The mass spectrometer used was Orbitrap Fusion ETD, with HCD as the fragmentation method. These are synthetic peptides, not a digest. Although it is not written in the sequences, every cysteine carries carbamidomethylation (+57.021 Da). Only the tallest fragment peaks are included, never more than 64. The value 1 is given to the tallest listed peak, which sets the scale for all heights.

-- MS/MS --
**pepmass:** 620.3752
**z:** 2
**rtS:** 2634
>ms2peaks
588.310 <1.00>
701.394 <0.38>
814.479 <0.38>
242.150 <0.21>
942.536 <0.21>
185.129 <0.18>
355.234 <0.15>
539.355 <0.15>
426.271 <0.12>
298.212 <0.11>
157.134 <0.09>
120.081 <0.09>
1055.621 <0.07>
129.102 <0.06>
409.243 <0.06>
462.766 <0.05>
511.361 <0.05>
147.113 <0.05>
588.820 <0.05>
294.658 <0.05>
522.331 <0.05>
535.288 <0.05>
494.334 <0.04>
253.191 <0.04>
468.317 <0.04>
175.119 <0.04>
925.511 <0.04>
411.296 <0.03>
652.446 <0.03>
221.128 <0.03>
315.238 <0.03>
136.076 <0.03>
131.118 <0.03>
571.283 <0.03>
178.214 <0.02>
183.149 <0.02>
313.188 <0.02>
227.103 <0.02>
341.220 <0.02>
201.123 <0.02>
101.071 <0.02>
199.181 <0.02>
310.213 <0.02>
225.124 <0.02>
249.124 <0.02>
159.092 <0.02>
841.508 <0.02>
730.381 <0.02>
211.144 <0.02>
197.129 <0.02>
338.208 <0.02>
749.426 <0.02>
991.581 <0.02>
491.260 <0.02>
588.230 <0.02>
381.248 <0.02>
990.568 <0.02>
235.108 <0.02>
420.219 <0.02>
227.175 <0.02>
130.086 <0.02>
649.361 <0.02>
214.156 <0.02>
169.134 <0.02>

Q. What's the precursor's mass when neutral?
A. 1238.736 Da, i.e. (m/z − 1.00728) × 2.

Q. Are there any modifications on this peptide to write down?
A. No modifications to list.

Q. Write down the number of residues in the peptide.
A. 12 residues long.

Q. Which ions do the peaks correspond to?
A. Imm-Q 101.071 | a2+ 157.134 | y1+ 175.119 | internal-IP-CO 183.149 | b2+ 185.129 | internal-LL-CO 199.181 | internal-IP 211.144 | internal-LQ-CO 214.156 | internal-LL 227.175 | internal-LQ 242.150 | y6++ 294.658 | b3+ 298.212 | internal-LLQ 355.234 | b4-NH3+ 409.243 | y4+ 420.219 | b4+ 426.271 | y9-H2O++ 462.766 | internal-LLQL 468.317 | y5+ 491.260 | a5+ 511.361 | b5-NH3+ 522.331 | b5+ 539.355 | y6-NH3+ 571.283 | y6+ 588.310 | b6+ 652.446 | y7+ 701.394 | y8+ 814.479 | y9-NH3+ 925.511 | y9+ 942.536 | y10+ 1055.621

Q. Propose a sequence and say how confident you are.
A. ALLQLIPASGTR
Estimated probability: 0.99
Next best: none found

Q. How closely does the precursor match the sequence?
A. Theoretical m/z = 620.3746, thus error = +0.9 ppm.

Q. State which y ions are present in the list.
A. y1, y4, y5, y6, y7, y8, y9 and y10.

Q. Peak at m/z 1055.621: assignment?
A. The annotation at m/z 1055.621 is y10+, which stands for the last 10 residues (LQLIPASGTR), charge 1+.